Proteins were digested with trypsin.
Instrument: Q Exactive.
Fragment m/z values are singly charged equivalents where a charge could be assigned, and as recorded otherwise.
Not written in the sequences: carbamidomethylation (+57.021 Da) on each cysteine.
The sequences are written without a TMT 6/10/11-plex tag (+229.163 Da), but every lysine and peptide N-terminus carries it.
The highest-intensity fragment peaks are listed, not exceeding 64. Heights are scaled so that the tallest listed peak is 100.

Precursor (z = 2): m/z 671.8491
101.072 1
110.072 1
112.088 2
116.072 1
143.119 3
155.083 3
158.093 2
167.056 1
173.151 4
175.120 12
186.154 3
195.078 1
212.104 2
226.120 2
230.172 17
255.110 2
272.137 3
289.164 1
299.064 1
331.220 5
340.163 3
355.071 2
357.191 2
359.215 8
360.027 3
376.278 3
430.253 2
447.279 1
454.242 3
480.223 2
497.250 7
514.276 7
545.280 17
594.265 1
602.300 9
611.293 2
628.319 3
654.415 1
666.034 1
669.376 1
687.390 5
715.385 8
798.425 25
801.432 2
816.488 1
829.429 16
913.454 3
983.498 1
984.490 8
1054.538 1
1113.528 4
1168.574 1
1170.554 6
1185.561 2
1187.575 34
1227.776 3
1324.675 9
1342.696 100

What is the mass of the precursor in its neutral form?
By the relation M = (m/z − 1.00728) × 2, M is 1341.684 Da.

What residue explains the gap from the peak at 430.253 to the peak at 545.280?
The separation is 115.027, consistent with aspartate (D) at residue mass 115.027.

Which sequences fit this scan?
EADGINPGANR
How sure: 99%
Runners-up: none

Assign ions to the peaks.
112.09: Imm-R-NH3, 158.09: y1-NH3, 175.12: y1, 226.12: internal PGA, 230.17: cleaved tag, 272.14: y2-NH3, 289.16: y2, 331.22: a1, 340.16: internal NPGA, 359.22: b1, 430.25: b2, 497.25: y5-NH3, 514.28: y5, 545.28: b3, 602.30: b4, 611.29: y6-NH3, 628.32: y6, 687.39: a5, 715.39: b5, 798.43: y8, 801.43: a6, 829.43: b6, 913.45: y9, 983.50: b8, 984.49: y10, 1054.54: b9, 1168.57: b10, 1342.70: prec

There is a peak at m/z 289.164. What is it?
The ion y2 gives the peak at m/z 289.164; it corresponds to the last 2 residues (NR), charge 1+.

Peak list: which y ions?
y1, y2, y5, y6, y8, y9 and y10.